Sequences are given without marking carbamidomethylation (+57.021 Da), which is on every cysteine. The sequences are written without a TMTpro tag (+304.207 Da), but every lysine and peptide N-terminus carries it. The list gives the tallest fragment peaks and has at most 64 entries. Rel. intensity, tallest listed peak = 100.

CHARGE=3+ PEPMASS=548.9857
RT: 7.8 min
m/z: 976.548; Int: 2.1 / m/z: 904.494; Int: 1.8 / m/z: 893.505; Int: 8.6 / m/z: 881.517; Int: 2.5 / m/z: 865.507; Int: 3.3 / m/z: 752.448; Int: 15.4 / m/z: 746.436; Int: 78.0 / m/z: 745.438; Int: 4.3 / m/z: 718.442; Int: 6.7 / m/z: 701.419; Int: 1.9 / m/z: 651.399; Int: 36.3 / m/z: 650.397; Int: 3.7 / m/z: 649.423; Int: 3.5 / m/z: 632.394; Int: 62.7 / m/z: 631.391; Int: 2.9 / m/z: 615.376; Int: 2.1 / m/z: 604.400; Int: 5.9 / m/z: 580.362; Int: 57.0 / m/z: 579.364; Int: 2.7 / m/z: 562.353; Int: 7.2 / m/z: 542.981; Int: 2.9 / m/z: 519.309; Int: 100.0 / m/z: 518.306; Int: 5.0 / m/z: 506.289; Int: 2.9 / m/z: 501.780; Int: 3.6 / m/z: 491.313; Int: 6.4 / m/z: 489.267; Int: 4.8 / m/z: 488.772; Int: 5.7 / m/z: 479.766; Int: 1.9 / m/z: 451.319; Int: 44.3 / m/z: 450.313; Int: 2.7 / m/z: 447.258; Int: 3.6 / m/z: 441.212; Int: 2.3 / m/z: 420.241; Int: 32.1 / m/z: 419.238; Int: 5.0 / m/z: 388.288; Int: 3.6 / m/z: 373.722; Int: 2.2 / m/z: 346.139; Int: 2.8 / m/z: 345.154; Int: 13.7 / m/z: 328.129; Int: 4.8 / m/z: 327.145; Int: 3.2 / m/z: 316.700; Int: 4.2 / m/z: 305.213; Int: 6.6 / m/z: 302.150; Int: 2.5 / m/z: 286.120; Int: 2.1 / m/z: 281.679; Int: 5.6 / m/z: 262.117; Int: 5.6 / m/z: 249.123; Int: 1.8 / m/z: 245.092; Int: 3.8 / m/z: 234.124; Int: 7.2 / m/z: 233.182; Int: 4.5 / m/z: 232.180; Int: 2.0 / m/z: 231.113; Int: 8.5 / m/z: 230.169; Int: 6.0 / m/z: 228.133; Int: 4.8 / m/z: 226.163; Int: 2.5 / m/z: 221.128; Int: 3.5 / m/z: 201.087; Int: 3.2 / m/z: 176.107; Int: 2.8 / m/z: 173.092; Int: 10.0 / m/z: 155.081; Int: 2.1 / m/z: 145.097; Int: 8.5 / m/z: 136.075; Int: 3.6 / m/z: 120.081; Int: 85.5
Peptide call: DVINFTAEK
P(correct): 99%
Modified residues: only the fixed ones; Formula: C62[13C]14H123N13[15N]4O22; Calculated monoisotopic mass: 1643.9380 Da; Precursor error: -1.6 ppm; Share of listed intensity explained: 83%; Bond coverage: 8 of 8; Protein match: Molybdopterin synthase catalytic subunit (MOCS2, O96007); Position in protein: 45-53; Organism: Homo sapiens; Residues the ladder does not order: none
Identified fragments:
b2: 519.31
immonium F: 120.08
b4: 746.44
b3: 632.39
y2: 580.36
y1: 451.32
y3: 651.40
b1: 420.24
y4: 752.45
int TA: 173.09
b5: 893.51
int FT-H2O: 231.11
int TA-CO: 145.10
y2-H2O: 562.35
int NF-CO: 234.12
a4: 718.44
intact tag: 305.21
a2: 491.31
a3: 604.40
y2-H2O++: 281.68
int NF: 262.12
int IN: 228.13
int FT-CO: 221.13
a5: 865.51
int AE: 201.09
precursor-H2O+++: 542.98
y1++: 226.16
b6-H2O: 976.55
int TA-H2O: 155.08
int FT: 249.12

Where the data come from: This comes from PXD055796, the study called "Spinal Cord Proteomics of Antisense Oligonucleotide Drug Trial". The biological source of the sample is Homo sapiens. Sample conditions: run type: fraction series; material: spinal cord tissue; extract: high-pH reversed-phase peptide fraction; fraction: 87. Protease: trypsin. Fragment spectra were generated by HCD and measured on Orbitrap Astral.